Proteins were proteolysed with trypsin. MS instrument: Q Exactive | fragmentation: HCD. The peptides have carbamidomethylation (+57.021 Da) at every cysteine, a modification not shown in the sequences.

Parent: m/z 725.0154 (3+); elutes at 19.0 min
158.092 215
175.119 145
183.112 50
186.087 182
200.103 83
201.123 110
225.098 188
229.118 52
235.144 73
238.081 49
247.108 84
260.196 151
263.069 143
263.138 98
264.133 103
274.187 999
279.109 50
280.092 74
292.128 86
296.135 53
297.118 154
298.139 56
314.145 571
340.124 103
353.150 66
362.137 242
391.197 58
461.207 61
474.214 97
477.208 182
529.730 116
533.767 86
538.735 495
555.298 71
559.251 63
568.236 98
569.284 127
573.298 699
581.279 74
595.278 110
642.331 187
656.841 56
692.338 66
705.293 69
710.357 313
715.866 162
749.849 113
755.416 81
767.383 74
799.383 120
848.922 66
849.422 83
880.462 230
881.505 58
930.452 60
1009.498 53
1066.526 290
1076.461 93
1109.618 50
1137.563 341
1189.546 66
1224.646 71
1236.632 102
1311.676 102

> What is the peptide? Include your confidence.
NAQYVVDM(ox)VAGEGIHPSDVR [99%]

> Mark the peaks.
175.119 -> y(1) | 274.187 -> y(2) | 573.298 -> y(5) | 710.357 -> y(6) | 880.462 -> y(8) | 1009.498 -> y(9) | 1066.526 -> y(10) | 533.767 -> y(10)++ | 1137.563 -> y(11) | 569.284 -> y(11)++ | 1236.632 -> y(12) | 692.338 -> y(13)++ | 749.849 -> y(14)++ | 799.383 -> y(15)++ | 848.922 -> y(16)++ | 930.452 -> y(17)++ | 186.087 -> b(2) | 314.145 -> b(3) | 477.208 -> b(4) | 767.383 -> y(15)-CH4SO++ | 296.135 -> b(3)-H2O | 297.118 -> b(3)-NH3 | 559.251 -> b(5)-NH3 | 158.092 -> a(2) | 200.103 -> int(AQ) | 235.144 -> int(YV-CO) | 263.069 -> int(DM(ox)) | 263.138 -> int(YV) | 264.133 -> int(QY-CO) | 292.128 -> int(QY) | 362.137 -> int(VDM(ox)) | 391.197 -> int(QYV) | 461.207 -> int(VVDM(ox)) | 849.422 -> y(16)++ M+1